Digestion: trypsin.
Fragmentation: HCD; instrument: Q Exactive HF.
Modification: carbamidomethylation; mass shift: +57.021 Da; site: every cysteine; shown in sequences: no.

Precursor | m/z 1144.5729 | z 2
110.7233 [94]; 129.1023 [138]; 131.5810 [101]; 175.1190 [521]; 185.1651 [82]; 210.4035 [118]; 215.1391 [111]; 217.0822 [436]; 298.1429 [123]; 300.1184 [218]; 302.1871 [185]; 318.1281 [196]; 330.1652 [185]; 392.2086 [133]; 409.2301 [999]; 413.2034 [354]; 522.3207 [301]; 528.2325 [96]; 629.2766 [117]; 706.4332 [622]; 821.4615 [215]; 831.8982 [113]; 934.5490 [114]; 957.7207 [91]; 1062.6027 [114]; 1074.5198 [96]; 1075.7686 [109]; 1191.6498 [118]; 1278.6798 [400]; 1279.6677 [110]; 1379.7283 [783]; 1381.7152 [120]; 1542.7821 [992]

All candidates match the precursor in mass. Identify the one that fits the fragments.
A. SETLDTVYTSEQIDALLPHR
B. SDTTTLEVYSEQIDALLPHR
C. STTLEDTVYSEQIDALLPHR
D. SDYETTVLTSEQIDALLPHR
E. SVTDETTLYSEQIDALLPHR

A = SETLDTVYTSEQIDALLPHR. Compare the matched b and y ions: 13 for A, 9 for B, 9 for C, 10 for D and 9 for E.

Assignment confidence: 0.99
What each peak is: y3 409.23, y13 1542.78, y12 1379.73, y6 706.43, y1 175.12, b2 217.08, y11 1278.68, b4-H2O 413.20, y4 522.32, b3-H2O 300.12, y7 821.46, b3 318.13, internal TLD 330.17, y3-NH3 392.21, y10 1191.65, b6-H2O 629.28, y9 1062.60, y8 934.55, internal TL 215.14, b5-H2O 528.23